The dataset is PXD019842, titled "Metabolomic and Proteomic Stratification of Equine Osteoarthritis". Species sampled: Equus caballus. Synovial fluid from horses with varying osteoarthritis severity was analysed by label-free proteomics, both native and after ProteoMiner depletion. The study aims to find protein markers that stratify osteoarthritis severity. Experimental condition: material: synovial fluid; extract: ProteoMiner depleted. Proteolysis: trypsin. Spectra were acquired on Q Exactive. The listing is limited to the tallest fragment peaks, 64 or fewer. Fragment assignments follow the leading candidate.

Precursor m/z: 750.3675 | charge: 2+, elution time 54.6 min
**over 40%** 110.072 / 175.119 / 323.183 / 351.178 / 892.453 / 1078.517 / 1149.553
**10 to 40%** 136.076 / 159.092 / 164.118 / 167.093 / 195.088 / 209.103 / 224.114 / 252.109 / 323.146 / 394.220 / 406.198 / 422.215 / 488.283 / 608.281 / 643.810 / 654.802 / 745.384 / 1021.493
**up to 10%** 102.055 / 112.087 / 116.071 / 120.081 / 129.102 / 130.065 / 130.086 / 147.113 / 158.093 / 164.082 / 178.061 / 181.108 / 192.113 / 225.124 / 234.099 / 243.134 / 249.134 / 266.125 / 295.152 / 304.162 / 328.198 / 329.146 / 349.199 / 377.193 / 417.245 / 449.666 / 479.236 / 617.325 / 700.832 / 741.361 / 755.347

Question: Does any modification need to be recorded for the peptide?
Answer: No, nothing to report.

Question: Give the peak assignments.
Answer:
mz,ion
110.07,immonium H
1078.52,y10
1149.55,y11
323.18,a4
175.12,y1
351.18,b4
892.45,y8
422.22,b5
394.22,a5
195.09,int GH
745.38,y7
167.09,int GH-CO
643.81,y12++
209.10,int HA
323.15,int GGHA
488.28,y4
252.11,int GGH
1021.49,y9
608.28,b7
120.08,immonium F
129.10,a2
700.83,y14++
741.36,precursor-H2O++
158.09,y1-NH3
112.09,immonium R-NH3
266.13,int GHA
479.24,b6
755.35,b8
181.11,int HA-CO
329.15,int GAEA
417.25,y3
225.12,int LE-H2O
617.33,y5
102.06,immonium E
243.13,int LE
304.16,y2

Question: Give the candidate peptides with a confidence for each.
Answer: VGGHAGEFGAEALER (99%)

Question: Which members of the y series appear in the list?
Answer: y1, y2, y3, y4, y5, y7, y8, y9, y10, y11, y12 and y14.

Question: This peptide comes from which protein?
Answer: Globin domain-containing protein (A0A3Q2I7K7), residues 18 to 32; number of other genes with the same peptide: 1.

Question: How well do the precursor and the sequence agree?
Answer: Theoretical m/z = 750.3655, thus error = +2.7 ppm.

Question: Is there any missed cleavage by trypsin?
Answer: None were missed.